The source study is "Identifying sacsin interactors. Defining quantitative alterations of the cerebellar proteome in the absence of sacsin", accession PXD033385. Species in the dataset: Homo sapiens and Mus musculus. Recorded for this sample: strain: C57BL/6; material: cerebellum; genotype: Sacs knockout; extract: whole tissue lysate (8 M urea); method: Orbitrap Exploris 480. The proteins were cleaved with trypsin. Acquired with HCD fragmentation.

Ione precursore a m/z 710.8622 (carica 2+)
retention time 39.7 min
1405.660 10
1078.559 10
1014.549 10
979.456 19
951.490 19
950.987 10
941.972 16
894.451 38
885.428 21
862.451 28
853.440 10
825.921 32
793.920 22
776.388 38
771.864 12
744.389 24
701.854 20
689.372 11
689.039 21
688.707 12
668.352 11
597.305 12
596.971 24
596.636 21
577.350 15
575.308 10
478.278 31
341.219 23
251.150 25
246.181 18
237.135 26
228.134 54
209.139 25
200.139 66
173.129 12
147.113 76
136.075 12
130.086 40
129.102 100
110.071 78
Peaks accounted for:
y1-H2O+	129.102
y1-NH3+	130.086
y1+	147.113
prec-H2O++	701.854
y8+	979.456
Shortlist:
* EALKNEMDVMIK	about even, 60%
* something unlisted	about even, 40%
Neutral mass: 1419.710 Da